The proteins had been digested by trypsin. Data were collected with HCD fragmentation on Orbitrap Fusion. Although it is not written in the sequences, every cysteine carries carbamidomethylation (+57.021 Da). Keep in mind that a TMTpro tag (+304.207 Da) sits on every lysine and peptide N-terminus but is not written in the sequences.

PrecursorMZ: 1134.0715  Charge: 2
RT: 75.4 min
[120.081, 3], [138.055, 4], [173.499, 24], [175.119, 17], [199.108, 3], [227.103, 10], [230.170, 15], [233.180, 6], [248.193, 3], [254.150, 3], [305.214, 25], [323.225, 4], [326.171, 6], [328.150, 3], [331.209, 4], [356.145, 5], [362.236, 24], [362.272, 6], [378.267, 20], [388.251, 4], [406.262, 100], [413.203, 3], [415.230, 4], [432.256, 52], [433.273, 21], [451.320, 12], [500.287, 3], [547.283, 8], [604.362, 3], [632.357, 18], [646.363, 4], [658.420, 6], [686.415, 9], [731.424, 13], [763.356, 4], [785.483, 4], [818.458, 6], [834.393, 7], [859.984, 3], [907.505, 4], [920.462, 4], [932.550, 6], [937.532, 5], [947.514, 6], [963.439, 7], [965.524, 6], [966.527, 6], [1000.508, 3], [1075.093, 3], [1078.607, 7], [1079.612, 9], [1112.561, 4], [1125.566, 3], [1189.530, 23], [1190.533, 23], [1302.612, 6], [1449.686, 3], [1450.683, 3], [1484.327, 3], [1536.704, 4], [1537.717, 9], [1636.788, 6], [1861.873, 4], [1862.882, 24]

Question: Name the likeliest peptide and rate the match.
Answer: TPEVSFLPEEASEDTGVR - 0.99

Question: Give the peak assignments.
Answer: 120.081 [F immonium]; 175.119 [y1]; 199.108 [int PE-CO]; 227.103 [int PE]; 305.214 [tag ion]; 326.171 [int PEV]; 331.209 [y3]; 356.145 [int PEE]; 378.267 [a1]; 406.262 [b1]; 413.203 [int PEVS]; 415.230 [y4-NH3]; 432.256 [y4]; 547.283 [y5]; 604.362 [a3]; 632.357 [b3]; 731.424 [b4]; 763.356 [y7]; 818.458 [b5]; 834.393 [y8]; 937.532 [a6]; 947.514 [b6-H2O]; 963.439 [y9]; 965.524 [b6]; 966.527 [b6 isotope]; 1078.607 [b7]; 1079.612 [b7 isotope]; 1125.566 [parent-NH3 2+]; 1189.530 [y11]; 1190.533 [y11 isotope]; 1302.612 [y12]; 1449.686 [y13]; 1450.683 [y13 isotope]; 1536.704 [y14]; 1861.873 [y17]

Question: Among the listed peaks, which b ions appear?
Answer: b1, b3, b4, b5, b6 and b7.